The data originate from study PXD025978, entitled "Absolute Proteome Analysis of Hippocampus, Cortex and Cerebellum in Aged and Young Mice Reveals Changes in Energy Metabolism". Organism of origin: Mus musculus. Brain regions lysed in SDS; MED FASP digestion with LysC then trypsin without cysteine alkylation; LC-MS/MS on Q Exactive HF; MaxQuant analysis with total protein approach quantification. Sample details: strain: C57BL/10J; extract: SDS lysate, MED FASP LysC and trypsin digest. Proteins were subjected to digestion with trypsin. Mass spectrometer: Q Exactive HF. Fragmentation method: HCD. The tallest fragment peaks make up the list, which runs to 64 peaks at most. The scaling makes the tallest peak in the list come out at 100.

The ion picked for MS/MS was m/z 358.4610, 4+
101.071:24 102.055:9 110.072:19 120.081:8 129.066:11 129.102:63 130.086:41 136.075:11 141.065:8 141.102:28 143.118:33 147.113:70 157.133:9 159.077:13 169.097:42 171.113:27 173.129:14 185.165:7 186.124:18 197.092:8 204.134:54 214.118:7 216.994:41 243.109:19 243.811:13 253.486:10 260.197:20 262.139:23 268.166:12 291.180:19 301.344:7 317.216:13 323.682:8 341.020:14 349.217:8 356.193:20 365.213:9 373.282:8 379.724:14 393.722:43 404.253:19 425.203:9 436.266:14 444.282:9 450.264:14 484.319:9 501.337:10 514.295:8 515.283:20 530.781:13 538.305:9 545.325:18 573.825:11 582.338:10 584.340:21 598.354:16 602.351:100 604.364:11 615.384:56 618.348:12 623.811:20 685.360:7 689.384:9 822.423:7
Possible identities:
1. PAVAPRHGLQSLGK, probability 99%
PTMs: none
Chemical formula: C63H107N21O17
Calculated mass: 1429.8154 Da
Mass error: -0.3 ppm
Intensity explained: 44%
Bond coverage: 9 of 13
Organism: Mus musculus
Neutral mass: 1429.815 Da
Residues whose order the peaks leave open: P1-A2, A4-H7
Marked peaks: Q immonium 101.071; H immonium 110.072; y1-H2O 129.102; y1-NH3 130.086; a2 141.102; y1 147.113; b2 169.097; y2-H2O 186.124; y2 204.134; b7³⁺ 243.811; b3 268.166; y3 317.216; b7²⁺ 365.213; b8²⁺ 393.722; y4 404.253; b9²⁺ 450.264; b10²⁺ 514.295; y5-NH3 515.283; y10-NH3²⁺ 538.305; y11-NH3²⁺ 573.825; y11²⁺ 582.338; int(PRHGLQ) 689.384